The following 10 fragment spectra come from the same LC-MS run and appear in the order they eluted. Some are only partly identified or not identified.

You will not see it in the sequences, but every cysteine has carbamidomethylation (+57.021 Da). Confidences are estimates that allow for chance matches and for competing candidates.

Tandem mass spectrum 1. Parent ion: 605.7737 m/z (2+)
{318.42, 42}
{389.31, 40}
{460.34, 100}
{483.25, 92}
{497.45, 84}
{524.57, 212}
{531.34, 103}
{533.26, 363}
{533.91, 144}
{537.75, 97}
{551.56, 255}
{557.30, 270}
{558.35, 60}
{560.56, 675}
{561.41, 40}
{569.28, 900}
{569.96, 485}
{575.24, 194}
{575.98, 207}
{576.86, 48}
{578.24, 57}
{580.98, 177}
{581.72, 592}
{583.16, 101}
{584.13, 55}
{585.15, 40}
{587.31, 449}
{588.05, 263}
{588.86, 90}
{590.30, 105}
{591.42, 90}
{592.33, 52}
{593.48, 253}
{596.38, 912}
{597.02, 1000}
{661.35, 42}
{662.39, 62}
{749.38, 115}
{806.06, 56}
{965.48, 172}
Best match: NMSESMAAAHR(+6)
Posterior probability: 0.90
Runners-up: none
Mods: a heavy SILAC label on R11 | Precursor error: +0.2 ppm | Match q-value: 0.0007
Assigned peaks:
mz,ion
318.42,y2
389.31,y3
460.34,y4
531.34,y5
749.38,y7
965.48,y9
483.25,y9(2+)
597.02,precursor-18(2+)

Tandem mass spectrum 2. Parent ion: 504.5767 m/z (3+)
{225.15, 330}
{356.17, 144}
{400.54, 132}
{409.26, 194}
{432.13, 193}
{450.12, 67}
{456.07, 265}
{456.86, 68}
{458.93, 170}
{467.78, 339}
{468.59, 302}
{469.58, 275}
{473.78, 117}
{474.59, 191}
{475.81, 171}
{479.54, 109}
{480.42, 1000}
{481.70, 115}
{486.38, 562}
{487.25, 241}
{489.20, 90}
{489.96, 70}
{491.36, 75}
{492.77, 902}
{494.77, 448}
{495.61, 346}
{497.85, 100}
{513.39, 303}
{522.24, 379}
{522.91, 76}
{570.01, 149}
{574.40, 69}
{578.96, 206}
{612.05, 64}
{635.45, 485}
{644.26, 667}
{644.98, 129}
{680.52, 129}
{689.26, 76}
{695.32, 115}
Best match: SHMIPENEFHHK(+6)
Posterior probability: 0.99
Runners-up: none
Mods: a heavy SILAC label on K12 | Precursor error: +0.0 ppm | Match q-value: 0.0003
Assigned peaks:
mz,ion
574.40,y4
473.78,y7(2+)
522.24,y8(2+)
578.96,y9(2+)
644.26,y10(2+)
225.15,b2
356.17,b3
695.32,b6
612.05,b10(2+)
680.52,b11(2+)
570.01,y9-18(2+)
409.26,y6(2+) or y3-18

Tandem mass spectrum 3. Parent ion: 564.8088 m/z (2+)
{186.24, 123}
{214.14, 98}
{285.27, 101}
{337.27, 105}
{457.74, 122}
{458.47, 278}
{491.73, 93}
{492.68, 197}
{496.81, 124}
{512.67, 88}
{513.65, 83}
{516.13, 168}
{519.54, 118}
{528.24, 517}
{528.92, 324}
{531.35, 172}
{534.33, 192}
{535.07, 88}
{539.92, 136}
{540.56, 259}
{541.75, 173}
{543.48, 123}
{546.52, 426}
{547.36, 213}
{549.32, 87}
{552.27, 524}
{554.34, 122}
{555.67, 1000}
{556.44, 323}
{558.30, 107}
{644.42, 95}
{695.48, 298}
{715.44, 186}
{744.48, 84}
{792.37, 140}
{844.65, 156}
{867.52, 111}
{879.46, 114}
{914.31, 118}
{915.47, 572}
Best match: NVAEALGHSPK(+6)
Posterior probability: 0.99
Runners-up: none
Mods: a heavy SILAC label on K11 | Precursor error: -0.0 ppm | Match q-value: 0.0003
Assigned peaks:
mz,ion
337.27,y3
531.35,y5
644.42,y6
715.44,y7
915.47,y9
458.47,y9(2+)
214.14,b2
285.27,b3
792.37,b8
879.46,b9
186.24,a2
555.67,precursor-18(2+)

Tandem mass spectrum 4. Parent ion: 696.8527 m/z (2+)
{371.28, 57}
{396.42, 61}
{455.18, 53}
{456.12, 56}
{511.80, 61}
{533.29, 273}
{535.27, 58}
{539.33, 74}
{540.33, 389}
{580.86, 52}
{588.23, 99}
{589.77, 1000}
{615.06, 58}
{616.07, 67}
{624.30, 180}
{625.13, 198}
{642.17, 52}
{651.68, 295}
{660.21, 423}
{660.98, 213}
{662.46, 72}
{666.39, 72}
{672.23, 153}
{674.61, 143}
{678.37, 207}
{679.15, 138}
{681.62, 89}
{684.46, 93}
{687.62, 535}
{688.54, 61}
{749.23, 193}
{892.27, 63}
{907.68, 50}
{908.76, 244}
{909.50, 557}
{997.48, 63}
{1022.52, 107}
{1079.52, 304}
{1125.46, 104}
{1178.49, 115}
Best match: TLVGICSEHQSR(+6)
Posterior probability: 0.99
Runners-up: none
Mods: a heavy SILAC label on R12 | Precursor error: -1.0 ppm | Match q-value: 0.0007
Assigned peaks:
mz,ion
396.42,y3
533.29,y4
662.46,y5
749.23,y6
909.50,y7
455.18,y7(2+)
1022.52,y8
511.80,y8(2+)
1079.52,y9
540.33,y9(2+)
1178.49,y10
589.77,y10(2+)
371.28,b4
997.48,b9
1125.46,b10
892.27,y7-17
580.86,y10-18(2+)
456.12,a5
687.62,precursor-18(2+)

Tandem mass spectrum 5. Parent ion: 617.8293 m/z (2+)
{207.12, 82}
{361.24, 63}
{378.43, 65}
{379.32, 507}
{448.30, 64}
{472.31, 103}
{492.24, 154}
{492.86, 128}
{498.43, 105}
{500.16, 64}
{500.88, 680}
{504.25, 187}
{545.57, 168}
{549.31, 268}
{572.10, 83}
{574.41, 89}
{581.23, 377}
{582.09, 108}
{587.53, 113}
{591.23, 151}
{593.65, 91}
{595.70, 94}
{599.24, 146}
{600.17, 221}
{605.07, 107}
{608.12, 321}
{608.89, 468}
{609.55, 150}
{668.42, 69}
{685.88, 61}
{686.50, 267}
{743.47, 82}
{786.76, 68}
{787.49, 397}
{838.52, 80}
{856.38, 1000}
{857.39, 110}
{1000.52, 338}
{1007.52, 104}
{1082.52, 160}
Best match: SFGGVTHGLPEK(+6)
Posterior probability: 0.99
Runners-up: none
Mods: a heavy SILAC label on K12 | Precursor error: -0.7 ppm | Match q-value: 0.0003
Assigned peaks:
mz,ion
379.32,y3
492.24,y4
686.50,y6
787.49,y7
472.31,y9(2+)
1000.52,y10
500.88,y10(2+)
574.41,y11(2+)
448.30,b5
743.47,b8
856.38,b9
1082.52,b11
361.24,y3-18
838.52,b9-18
207.12,a2
549.31,y5 or b6
608.89,precursor-18(2+)
857.39,b9 iso1

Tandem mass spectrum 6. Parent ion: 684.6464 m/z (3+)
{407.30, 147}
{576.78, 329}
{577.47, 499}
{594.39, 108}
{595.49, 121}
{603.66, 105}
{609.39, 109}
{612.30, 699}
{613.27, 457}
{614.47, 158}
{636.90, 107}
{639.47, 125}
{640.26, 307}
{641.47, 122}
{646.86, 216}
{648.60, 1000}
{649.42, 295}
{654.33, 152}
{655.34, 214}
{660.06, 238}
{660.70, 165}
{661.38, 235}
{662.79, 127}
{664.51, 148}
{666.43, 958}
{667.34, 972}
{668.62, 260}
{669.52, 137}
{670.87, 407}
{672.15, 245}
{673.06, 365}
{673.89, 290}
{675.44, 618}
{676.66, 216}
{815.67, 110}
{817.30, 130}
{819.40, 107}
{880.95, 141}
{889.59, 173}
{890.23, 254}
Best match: none found

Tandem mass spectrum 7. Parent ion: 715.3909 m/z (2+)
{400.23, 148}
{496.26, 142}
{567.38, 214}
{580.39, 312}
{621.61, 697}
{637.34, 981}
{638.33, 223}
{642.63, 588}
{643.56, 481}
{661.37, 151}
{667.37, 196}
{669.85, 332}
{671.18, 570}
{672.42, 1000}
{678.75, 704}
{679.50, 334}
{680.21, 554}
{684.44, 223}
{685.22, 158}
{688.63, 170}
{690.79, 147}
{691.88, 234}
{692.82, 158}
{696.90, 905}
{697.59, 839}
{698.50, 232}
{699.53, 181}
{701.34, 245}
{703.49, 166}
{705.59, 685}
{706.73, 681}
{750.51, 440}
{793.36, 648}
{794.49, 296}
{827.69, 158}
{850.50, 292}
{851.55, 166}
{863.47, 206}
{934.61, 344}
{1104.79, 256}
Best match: STHGLAILGPENSK(+6)
Posterior probability: 0.99
Runners-up: none
Mods: a heavy SILAC label on K14 | Precursor error: +0.3 ppm | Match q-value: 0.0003
Assigned peaks:
mz,ion
580.39,y5
637.34,y6
750.51,y7
863.47,y8
934.61,y9
1104.79,y11
621.61,y12(2+)
496.26,b5
567.38,b6
793.36,b8
850.50,b9
638.33,y6 iso1
794.49,b8 iso1
851.55,b9 iso1

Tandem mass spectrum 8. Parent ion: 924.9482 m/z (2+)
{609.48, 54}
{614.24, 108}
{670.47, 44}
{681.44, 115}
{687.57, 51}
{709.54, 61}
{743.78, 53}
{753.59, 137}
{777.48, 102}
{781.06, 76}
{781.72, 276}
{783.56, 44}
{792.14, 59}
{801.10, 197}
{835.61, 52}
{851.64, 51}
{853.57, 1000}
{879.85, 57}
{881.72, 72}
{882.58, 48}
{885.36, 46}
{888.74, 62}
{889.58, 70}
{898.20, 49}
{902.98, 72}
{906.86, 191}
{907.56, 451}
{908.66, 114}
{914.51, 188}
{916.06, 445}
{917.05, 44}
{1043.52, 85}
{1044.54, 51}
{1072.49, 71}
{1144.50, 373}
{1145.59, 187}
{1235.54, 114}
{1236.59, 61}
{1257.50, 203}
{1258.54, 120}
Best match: FTNTQITEHYSTCIK(+6)
Posterior probability: 0.99
Runners-up: none
Mods: a heavy SILAC label on K15 | Precursor error: -0.0 ppm | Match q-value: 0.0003
Assigned peaks:
mz,ion
614.24,y5
777.48,y6
914.51,y7
1043.52,y8
1144.50,y9
1257.50,y10
801.10,y13(2+)
851.64,y14(2+)
1072.49,b9
1235.54,b10
916.06,precursor-18(2+)
1145.59,y9 iso1
1236.59,b10 iso1
1258.54,y10 iso1

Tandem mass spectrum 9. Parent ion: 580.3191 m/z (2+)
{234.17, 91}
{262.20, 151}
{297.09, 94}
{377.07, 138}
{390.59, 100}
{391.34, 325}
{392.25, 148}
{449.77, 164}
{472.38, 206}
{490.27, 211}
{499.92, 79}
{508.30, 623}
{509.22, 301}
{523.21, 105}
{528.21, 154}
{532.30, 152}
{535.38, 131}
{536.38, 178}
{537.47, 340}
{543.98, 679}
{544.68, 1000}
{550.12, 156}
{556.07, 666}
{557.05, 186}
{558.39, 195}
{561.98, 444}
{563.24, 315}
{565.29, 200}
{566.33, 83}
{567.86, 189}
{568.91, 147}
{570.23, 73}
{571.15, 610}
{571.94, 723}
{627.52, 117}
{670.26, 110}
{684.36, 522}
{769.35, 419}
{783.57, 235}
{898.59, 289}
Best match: NFDVGHVPIR(+6)
Posterior probability: 0.99
Runners-up: none
Mods: a heavy SILAC label on R10 | Precursor error: -0.4 ppm | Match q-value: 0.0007
Assigned peaks:
mz,ion
391.34,y3
490.27,y4
627.52,y5
684.36,y6
783.57,y7
898.59,y8
449.77,y8(2+)
262.20,b2
377.07,b3
670.26,b6
769.35,b7
472.38,y4-18
234.17,a2
571.15,precursor-18(2+)

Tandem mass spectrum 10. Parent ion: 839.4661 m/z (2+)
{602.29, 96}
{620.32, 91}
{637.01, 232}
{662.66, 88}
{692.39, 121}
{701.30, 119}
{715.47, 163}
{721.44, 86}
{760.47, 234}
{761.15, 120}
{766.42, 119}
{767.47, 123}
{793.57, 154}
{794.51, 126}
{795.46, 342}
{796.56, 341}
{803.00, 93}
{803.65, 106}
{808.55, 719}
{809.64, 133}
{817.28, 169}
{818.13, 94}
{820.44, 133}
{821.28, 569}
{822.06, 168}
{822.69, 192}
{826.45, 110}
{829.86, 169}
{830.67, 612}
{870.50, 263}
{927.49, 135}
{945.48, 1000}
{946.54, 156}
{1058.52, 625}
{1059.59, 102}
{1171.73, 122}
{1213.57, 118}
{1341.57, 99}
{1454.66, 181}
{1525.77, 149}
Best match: YLETLLHSQQQLAK(+6)
Posterior probability: 0.99
Runners-up: none
Mods: a heavy SILAC label on K14 | Precursor error: -1.0 ppm | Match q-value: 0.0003
Assigned peaks:
mz,ion
721.44,y6
808.55,y7
945.48,y8
1058.52,y9
1171.73,y10
637.01,y11(2+)
701.30,y12(2+)
620.32,b5
870.50,b7
1213.57,b10
1341.57,b11
1454.66,b12
1525.77,b13
927.49,y8-18
602.29,b5-18
715.47,b6-18
830.67,precursor-18(2+)
809.64,y7 iso1
946.54,y8 iso1
1059.59,y9 iso1

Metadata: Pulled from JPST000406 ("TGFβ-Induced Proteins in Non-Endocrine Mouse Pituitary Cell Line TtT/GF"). Source organism: Mus musculus. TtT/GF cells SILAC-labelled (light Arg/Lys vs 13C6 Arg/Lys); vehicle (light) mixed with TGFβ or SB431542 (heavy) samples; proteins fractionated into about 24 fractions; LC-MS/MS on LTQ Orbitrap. Sample conditions: strain: TtT/GF; material: cultured cells; silac mix: vehicle (light) and SB431542 TGFβ receptor I inhibitor (heavy); fraction: fraction 14. The proteins were cleaved with trypsin. Data acquired on LTQ Orbitrap. Fragment masses are of low resolution, good to about 0.5 m/z.